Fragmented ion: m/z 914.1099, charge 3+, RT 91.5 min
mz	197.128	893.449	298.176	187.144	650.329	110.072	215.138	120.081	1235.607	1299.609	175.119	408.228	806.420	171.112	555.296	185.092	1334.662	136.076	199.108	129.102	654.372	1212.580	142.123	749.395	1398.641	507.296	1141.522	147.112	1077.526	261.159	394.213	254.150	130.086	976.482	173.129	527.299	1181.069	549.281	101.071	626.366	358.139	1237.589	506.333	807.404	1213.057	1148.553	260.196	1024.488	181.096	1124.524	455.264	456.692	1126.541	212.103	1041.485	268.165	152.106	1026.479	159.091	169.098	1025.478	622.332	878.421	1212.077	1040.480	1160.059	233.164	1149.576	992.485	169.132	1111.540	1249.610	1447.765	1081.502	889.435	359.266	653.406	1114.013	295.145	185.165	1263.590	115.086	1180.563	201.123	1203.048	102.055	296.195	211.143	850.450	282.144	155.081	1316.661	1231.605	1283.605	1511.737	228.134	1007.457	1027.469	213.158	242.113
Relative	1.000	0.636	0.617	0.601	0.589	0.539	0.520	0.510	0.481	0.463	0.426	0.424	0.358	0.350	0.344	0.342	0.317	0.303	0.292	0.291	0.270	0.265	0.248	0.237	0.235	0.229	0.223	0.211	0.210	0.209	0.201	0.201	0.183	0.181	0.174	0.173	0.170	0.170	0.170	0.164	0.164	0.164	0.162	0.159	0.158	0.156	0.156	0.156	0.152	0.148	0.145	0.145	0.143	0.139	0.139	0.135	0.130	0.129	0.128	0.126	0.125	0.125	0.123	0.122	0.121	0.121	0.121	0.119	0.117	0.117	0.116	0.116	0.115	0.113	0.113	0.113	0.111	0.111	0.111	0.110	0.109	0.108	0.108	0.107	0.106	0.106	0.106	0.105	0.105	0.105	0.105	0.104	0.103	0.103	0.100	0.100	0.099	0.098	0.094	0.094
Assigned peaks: {"y1": 175.12, "y4": 549.28, "y5": 650.33, "y6": 749.40, "y7": 806.42, "y8": 893.45, "y9": 1040.48, "y10": 1141.52, "y11": 1212.58, "y12": 1299.61, "y14": 1511.74, "y19++": 1024.49, "y22++": 1213.06, "y23++": 1263.59, "b2": 215.14, "b24++": 1283.61, "y9-CH4SO": 976.48, "y10-CH4SO": 1077.53, "y10-NH3": 1124.52, "y12-CH4SO": 1235.61, "y13-CH4SO": 1334.66, "y22-CH4SO++": 1181.07, "y23-CH4SO++": 1231.61, "b2-H2O": 197.13, "b3-H2O": 298.18, "a2": 187.14, "H immonium": 110.07, "Y immonium": 136.08, "y9 13C": 1041.49}
Matches: {"LTTP(ox)TYGDLNHLVSATM(ox)SGVTTC(cam)LR": "50%", "LTTPTYGDLNH(ox)LVSATM(ox)SGVTTC(cam)LR": "20%"}
The fragments leave the site open.
Neutral mass: 2739.308 Da

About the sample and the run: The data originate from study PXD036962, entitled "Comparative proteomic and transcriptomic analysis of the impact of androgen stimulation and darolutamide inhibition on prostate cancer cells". The analysed material came from Homo sapiens. Recorded for this sample: strain: VCaP; material: prostate cancer cell line. The protein sample was treated with trypsin for digestion. The spectra come from Q Exactive Plus, and fragmentation was by HCD.